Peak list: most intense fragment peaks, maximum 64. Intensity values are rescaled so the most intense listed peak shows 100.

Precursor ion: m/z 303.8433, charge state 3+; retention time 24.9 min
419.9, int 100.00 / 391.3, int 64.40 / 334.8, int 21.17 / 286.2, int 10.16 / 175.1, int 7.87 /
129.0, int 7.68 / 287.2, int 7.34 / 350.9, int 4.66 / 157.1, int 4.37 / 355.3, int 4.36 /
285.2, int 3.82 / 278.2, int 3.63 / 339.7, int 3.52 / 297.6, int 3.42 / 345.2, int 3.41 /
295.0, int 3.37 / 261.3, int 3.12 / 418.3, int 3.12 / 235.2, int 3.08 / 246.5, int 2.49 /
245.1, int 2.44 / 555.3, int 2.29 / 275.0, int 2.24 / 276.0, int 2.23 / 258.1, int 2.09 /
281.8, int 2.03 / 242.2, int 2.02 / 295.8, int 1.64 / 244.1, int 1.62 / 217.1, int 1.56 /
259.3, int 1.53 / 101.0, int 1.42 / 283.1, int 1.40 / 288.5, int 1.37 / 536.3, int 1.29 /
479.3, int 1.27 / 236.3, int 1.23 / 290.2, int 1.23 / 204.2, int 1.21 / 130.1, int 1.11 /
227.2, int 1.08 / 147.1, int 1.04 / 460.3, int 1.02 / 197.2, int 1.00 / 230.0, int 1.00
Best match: AGLLHDVGK
Est. probability: 0.99
Chemical formula: C40H68N12O12
Calculated monoisotopic mass: 908.5080 Da
Mass error: +0.1 ppm
Protein match: Ribonuclease Y (rny, A6QGI5)
Protein's organism: Staphylococcus aureus
Observed mass: 908.508 Da
Fragment matches: 242.2 (b3), 278.2 (y5^2+), 285.2 (y3-H2O), 286.2 (y3-NH3), 334.8 (y6^2+), 355.3 (b4), 391.3 (y7^2+), 418.3 (y4), 419.9 (y8^2+), 555.3 (y5)

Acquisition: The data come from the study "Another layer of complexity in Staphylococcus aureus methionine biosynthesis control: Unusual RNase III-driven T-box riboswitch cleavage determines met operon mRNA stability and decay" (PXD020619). Material from Staphylococcus aureus subsp. aureus str. Newman was analysed. Sample conditions: strain: Newman; material: cells; medium: chemically defined medium without methionine; treatment: methionine addition after methionine deprivation; dose: 10 mM methionine; time: 60 min after methionine addition; method: Orbitrap Elite, label-free. The protease used was trypsin. Fragmented using CID. Fragments were measured at unit resolution, so match them within 0.5 m/z.